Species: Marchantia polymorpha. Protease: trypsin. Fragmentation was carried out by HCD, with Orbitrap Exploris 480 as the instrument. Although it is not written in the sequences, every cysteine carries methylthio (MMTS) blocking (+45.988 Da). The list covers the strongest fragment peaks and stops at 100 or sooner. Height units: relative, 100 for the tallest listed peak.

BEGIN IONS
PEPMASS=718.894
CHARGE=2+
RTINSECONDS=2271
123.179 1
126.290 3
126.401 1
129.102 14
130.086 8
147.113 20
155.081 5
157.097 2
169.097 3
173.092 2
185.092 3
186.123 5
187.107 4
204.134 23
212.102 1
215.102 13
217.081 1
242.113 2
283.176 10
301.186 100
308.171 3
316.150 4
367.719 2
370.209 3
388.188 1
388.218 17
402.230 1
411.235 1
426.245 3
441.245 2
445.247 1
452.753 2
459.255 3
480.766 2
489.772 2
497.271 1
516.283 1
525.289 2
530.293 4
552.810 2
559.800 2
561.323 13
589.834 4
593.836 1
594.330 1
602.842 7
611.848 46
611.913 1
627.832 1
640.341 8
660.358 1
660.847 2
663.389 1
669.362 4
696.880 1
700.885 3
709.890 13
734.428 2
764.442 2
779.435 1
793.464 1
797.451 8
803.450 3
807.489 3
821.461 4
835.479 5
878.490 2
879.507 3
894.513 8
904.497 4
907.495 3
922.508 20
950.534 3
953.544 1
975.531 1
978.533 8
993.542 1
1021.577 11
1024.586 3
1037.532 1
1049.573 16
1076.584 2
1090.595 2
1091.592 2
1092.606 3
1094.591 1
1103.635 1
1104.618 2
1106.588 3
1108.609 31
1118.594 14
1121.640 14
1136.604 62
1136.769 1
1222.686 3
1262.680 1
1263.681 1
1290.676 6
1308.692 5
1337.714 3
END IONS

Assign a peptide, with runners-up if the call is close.
VDTPARPGLAASPGK
Confidence: almost certain

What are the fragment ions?
301.186 (y3), 1136.604 (b12), 611.848 (y13^2+), 1108.609 (a12), 204.134 (y2), 147.113 (y1), 388.218 (y4), 1049.573 (b11), 1118.594 (b12-18), 129.102 (y1-18), 1121.640 (y12), 561.323 (y12^2+), 709.890 (precursor-18^2+), 215.102 (b2), 1021.577 (a11), 283.176 (y3-18), 130.086 (y1-17), 640.341 (b6), 797.451 (y9), 978.533 (b10), 602.842 (y13-18^2+), 1290.676 (b14), 186.123 (y2-18), 155.081 (int PG), 187.107 (a2), 669.362 (y14^2+), 316.150 (b3), 530.293 (y6), 879.507 (a9), 1222.686 (y13), 370.209 (y4-18), 950.534 (a10), 907.495 (b9), 426.245 (int TPAR), 185.092 (int SP), 459.255 (y5), 169.097 (int PA), 1337.714 (y14), 1024.586 (y11), 559.800 (b12-18^2+), 660.847 (y14-17^2+), 480.766 (b10-18^2+), 489.772 (b10^2+), 441.245 (y5-18), 525.289 (b11^2+), 552.810 (y12-17^2+), 1104.618 (y12-17), 242.113 (int SPG), 157.097 (int SP-28), 217.081 (int DT), 1263.681 (a14 iso1), 497.271 (int PGLAAS), 1103.635 (y12-18), 660.358 (y14-18^2+), 953.544 (y10), 516.283 (b11-18^2+), 1262.680 (a14), 779.435 (y9-18), 445.247 (b9-18^2+)

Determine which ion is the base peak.
The ion observed at m/z 301.186 is y3. It represents the last 3 residues (PGK), charge 1+.